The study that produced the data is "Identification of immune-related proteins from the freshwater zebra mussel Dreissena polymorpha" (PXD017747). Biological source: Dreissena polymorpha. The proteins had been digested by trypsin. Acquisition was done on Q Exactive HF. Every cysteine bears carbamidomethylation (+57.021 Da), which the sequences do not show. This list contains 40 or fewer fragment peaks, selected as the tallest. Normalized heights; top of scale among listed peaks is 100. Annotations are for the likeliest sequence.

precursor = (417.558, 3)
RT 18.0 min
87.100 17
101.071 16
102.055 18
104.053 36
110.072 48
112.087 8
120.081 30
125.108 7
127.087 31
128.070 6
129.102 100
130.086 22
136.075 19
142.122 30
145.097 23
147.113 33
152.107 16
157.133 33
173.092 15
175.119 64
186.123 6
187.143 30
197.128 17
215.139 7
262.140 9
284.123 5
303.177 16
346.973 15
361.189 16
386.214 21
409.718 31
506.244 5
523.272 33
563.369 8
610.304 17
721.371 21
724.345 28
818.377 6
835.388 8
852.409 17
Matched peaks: 175.119 (y1 +R); 523.272 (y4 +PNH); 262.140 (y4²⁺); 610.304 (y5 +S); 724.345 (y6 +N); 852.409 (y7 +Q); 215.139 (b2 +LT); 506.244 (y4-NH3); 835.388 (y7-NH3); 197.128 (b2-H2O); 187.143 (a2); 101.071 (immonium Q); 110.072 (immonium H); 112.087 (immonium R-NH3)
Proposed peptides:
1) LTAIQNSPNHR (confidence 99%)
Modifications: none; Intensity explained: 35%; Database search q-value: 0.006; Protein: Uncharacterized protein (DPMN_120838, A0A9D4GPP2); Position in protein: 25-35; Organism: Dreissena polymorpha